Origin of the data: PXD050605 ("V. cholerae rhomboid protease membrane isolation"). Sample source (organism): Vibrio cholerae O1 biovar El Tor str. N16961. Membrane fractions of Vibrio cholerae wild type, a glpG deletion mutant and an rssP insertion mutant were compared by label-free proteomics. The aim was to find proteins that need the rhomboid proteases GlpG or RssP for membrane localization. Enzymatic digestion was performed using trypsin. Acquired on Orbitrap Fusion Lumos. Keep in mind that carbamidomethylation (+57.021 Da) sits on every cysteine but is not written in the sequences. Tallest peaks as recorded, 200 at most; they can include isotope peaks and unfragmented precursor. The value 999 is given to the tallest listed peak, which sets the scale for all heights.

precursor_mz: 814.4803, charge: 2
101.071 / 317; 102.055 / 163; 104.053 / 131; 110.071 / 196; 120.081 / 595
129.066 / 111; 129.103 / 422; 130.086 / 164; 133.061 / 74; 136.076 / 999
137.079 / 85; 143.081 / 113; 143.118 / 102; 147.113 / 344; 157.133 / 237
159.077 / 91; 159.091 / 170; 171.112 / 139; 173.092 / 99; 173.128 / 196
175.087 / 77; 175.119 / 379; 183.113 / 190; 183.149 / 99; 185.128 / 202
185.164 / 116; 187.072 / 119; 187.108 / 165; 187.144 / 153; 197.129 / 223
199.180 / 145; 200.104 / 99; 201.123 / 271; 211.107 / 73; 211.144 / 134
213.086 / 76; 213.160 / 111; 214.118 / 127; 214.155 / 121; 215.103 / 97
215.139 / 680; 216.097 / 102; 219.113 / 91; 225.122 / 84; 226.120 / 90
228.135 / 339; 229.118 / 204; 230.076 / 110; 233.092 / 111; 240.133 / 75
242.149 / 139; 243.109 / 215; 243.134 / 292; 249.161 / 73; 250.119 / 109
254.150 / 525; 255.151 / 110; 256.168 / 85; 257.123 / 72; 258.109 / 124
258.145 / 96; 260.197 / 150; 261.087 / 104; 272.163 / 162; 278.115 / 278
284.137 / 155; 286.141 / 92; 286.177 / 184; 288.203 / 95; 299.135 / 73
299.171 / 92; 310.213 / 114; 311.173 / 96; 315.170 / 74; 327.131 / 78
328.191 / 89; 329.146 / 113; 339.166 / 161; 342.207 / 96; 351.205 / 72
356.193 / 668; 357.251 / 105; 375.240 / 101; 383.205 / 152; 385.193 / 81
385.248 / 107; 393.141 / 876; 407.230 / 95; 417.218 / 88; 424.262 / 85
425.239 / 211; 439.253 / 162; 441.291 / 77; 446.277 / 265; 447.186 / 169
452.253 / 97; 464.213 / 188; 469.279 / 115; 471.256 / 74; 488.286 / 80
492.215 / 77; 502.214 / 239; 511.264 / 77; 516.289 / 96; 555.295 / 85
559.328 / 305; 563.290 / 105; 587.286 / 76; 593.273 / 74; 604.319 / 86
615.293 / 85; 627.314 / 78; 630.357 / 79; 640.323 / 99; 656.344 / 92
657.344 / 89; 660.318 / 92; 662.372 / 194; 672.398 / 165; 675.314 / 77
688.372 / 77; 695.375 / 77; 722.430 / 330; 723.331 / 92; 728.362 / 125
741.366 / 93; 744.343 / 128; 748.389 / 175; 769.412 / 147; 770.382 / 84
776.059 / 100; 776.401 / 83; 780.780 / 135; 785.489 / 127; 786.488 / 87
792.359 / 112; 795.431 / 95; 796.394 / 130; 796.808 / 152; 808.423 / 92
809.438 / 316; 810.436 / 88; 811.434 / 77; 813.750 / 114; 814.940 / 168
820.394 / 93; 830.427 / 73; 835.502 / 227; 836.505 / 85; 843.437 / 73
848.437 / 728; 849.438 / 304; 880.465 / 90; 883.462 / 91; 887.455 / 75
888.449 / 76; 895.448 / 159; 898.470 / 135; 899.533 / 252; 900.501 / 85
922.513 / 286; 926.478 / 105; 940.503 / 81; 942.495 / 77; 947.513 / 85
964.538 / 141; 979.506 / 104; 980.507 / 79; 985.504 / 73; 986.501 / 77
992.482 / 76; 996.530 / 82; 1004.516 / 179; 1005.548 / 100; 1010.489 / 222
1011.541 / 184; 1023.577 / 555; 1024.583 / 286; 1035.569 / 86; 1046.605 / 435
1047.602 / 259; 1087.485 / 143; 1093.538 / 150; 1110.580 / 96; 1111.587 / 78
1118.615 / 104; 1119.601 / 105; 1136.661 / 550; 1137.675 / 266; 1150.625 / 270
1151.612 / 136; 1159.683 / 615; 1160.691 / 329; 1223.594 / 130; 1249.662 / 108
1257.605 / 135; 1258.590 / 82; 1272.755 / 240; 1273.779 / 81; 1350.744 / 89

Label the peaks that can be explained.
147.113 = y1, 260.197 = y2, 559.328 = y5, 672.398 = y6, 785.489 = y7, 899.533 = y8, 1046.605 = y9, 1159.683 = y10, 1272.755 = y11, 228.135 = b2, 356.193 = b3, 469.279 = b4, 129.103 = y1-18, 130.086 = y1-17, 211.107 = b2-17, 339.166 = b3-17, 452.253 = b4-17, 1350.744 = b12-18, 299.171 = int(NAI), 488.286 = int(ILFN), 101.071 = imm Q, 120.081 = imm F, 786.488 = y7 isotope, 1047.602 = y9 isotope, 1160.691 = y10 isotope

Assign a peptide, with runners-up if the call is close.
INQILFNLLNNAIK
Confidence: 0.99
Other possibilities: nothing close
Probably co-isolated: YNDVLTLFTDSVLK/2 at m/z 814.43, with 278.115 = b2, 393.141 = b3, 662.372 = y6, 809.438 = y7, 1023.577 = y9, 1136.661 = y10